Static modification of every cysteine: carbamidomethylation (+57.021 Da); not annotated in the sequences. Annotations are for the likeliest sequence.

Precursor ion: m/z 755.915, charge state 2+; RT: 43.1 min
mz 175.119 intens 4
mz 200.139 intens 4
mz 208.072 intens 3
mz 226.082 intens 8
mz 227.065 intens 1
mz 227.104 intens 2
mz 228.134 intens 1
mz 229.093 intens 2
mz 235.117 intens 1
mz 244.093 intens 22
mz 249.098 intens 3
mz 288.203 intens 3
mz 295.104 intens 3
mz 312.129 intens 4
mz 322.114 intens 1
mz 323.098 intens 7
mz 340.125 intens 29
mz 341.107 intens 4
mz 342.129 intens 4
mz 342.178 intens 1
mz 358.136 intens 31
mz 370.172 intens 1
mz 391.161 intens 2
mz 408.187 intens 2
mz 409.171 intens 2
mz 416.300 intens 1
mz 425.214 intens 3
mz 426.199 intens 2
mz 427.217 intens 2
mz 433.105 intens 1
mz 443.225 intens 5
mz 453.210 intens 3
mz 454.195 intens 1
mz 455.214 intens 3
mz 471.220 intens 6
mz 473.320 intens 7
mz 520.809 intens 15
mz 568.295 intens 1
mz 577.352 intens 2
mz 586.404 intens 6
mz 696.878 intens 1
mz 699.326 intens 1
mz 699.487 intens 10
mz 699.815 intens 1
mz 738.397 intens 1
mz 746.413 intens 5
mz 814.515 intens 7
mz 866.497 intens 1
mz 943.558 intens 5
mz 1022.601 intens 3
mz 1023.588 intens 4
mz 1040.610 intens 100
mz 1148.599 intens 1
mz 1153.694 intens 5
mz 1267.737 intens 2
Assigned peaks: y1 at 175.119; NL-CO internal at 200.139; b2-H2O at 226.082; b2-NH3 at 227.065; PE internal at 227.104; NL internal at 228.134; NN internal at 229.093; b2 at 244.093; y2 at 288.203; b3-H2O at 340.125; b3-NH3 at 341.107; PED internal at 342.129; NNL internal at 342.178; b3 at 358.136; y3 at 416.300; a4 at 443.225; b4-H2O at 453.210; b4-NH3 at 454.195; LPED internal at 455.214; b4 at 471.220; y4 at 473.320; y9++ at 520.809; PEDIL internal at 568.295; y10++ at 577.352; y5 at 586.404; y6 at 699.487; y7 at 814.515; y8 at 943.558; y9-H2O at 1022.601; y9-NH3 at 1023.588; y9 at 1040.610; y10 at 1153.694; y11 at 1267.737
Potential peptides:
1) ENNLPEDILGKIR (prob. 99%)
Observed mass: 1509.815 Da; Order not shown by the fragments: E1-N2

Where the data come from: Sample conditions: run type: standard. Fragmentation: HCD. Sample: chemically synthesised peptides.